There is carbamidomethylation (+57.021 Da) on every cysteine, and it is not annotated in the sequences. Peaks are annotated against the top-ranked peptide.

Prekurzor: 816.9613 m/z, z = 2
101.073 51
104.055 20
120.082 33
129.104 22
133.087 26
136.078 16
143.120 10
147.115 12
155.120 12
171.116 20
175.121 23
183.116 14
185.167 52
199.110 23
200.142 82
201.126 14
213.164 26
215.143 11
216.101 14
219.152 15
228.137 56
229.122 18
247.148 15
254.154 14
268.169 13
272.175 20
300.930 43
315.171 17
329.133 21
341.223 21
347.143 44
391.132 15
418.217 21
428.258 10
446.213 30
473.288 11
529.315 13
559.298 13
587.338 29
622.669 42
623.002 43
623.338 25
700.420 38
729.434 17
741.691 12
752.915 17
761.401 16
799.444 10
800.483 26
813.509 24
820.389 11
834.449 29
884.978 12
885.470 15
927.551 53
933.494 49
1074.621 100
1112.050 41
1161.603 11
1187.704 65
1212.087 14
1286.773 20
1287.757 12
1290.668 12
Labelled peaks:
175.121	y1 +R
473.288	y4 +NAI
587.338	y5 +N
700.420	y6 +I
813.509	y7 +L
927.551	y8 +N
1074.621	y9 +F
1187.704	y10 +L
1286.773	y11 +V
347.143	b3 +MSQ
446.213	b4 +V
559.298	b5 +L
933.494	b8 +FNL
329.133	b3-H2O
418.217	a4
315.171	int(SQV)
341.223	int(QVL)
428.258	int(SQVL)
101.073	Q immonium
104.055	M immonium
120.082	F immonium
Assignment: MSQVLFNLINNAIR
Confidence in the match: 99%
Chemical formula: C72H121N21O20S; Theoretical neutral mass: 1631.8817 Da; Precursor mass error: +16.1 ppm; Intensity explained: 42%; Cleavages seen: 9 of 13; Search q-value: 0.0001; Protein match: histidine kinase (RAK27_17470, A0AAW9JY17); Residues: 481-494

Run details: Experimental condition: material: bacterial cells; medium: meat simulation medium; time: exponential growth phase. Digest: trypsin. Instrument: Q Exactive HF-X, HCD.